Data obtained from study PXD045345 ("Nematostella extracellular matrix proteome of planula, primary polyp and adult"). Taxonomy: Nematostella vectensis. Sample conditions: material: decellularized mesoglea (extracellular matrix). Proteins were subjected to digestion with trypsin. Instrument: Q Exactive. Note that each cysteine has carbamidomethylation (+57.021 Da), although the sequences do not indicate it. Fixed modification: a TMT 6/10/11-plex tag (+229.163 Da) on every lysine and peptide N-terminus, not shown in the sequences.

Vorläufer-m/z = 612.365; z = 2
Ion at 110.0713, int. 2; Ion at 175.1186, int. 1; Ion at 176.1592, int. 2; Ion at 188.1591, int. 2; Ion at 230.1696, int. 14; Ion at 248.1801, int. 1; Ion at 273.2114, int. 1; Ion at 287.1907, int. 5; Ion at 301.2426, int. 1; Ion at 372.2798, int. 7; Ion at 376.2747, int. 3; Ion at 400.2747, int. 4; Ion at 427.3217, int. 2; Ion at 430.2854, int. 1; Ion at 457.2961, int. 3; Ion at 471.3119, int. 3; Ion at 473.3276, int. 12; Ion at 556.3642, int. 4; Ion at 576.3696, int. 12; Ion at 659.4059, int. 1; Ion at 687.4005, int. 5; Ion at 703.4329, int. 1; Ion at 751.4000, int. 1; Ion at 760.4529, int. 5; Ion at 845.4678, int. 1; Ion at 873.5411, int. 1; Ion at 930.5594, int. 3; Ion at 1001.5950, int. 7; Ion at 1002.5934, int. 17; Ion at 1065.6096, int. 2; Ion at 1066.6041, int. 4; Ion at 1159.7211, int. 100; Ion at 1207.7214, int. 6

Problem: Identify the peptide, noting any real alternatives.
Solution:
1. GIGFM(ox)PK (0.99)

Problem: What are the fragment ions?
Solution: y1 376.2747 | y2 473.3276 | b1 287.1907 | b2 400.2747 | b3 457.2961 | b5 751.4000 | y3-64 556.3642 | y4-64 703.4329 | y5-64 760.4529 | y6-64 873.5411 | b5-64 687.4005 | a2 372.2798 | tag ion 230.1696

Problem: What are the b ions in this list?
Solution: b1, b2, b3 and b5.

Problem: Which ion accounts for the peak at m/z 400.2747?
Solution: Ion b2 is the peak at m/z 400.2747: the first 2 residues (GI), charge 1+.